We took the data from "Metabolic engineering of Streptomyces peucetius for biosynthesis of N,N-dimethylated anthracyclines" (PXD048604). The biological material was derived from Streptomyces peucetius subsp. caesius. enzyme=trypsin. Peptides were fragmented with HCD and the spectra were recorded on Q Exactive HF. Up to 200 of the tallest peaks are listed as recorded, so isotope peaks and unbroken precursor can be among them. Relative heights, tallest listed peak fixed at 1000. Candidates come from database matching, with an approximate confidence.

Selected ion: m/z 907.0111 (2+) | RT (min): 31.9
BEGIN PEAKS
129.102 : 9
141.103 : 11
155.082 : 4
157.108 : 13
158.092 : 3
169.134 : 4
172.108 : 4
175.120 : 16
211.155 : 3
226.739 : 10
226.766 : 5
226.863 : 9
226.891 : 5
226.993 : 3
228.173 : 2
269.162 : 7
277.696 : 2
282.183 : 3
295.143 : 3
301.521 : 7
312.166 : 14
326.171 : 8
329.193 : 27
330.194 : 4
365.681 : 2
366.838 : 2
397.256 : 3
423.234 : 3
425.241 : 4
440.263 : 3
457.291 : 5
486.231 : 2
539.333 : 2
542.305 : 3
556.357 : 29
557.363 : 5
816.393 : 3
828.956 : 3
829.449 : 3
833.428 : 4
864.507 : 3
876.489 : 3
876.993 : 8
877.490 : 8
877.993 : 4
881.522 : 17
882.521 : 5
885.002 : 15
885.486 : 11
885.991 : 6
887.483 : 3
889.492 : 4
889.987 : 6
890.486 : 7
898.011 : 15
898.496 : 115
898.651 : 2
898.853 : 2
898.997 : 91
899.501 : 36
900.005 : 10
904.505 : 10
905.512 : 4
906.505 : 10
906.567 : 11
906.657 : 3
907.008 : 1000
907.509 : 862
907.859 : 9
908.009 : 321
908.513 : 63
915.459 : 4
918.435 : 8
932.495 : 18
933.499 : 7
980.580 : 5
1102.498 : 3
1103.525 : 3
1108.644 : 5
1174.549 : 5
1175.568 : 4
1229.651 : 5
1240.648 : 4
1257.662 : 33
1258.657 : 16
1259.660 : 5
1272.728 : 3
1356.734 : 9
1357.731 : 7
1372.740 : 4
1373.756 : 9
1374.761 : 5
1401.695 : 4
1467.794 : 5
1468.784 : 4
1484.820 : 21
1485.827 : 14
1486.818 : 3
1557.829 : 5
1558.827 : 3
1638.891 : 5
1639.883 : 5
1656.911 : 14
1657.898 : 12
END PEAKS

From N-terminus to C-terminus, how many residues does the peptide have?
The peptide has 17 residues.

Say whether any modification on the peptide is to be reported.
None to report.

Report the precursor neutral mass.
In daltons, 1812.008, from (m/z − 1.00728) × 2.

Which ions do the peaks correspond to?
175.120 y1 +R, 329.193 y3 +PG, 457.291 y4 +K, 556.357 y5 +V, 881.522 y8 +PVE, 980.580 y9 +V, 1108.644 y10 +Q, 1557.829 y15, 1656.911 y16 +V, 828.956 y16^2, 542.305 b6, 833.428 b8 +YQ, 932.495 b9 +V, 1257.662 b12 +PVE, 1356.734 b13 +V, 1484.820 b14 +K, 1638.891 b16 +PG, 157.108 y1-H2O, 158.092 y1-NH3, 312.166 y3-NH3, 440.263 y4-NH3, 539.333 y5-NH3, 816.393 b8-NH3, 915.459 b9-NH3, 1240.648 b12-NH3, 1467.794 b14-NH3, 904.505 a9, 898.011 prec-H2O^2, 898.496 prec-NH3^2, 907.008 prec^2, 155.082 int(PG), 326.171 int(PVE), 425.241 int(VPVE), 330.194 y3 M+1, 557.363 y5 M+1, 882.521 y8 M+1, 898.997 prec-NH3^2 M+1, 899.501 prec-NH3^2 M+2, 900.005 prec-NH3^2 M+3, 905.512 a9 M+1, 907.509 prec^2 M+1, 908.009 prec^2 M+2, 908.513 prec^2 M+3, 933.499 b9 M+1, 1258.657 b12 M+1, 1259.660 b12 M+2, 1357.731 b13 M+1, 1485.827 b14 M+1, 1486.818 b14 M+2, 1558.827 y15 M+1, 1639.883 b16 M+1

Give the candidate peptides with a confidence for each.
RVGGATYQVPVEVKPGR (prob. 99%)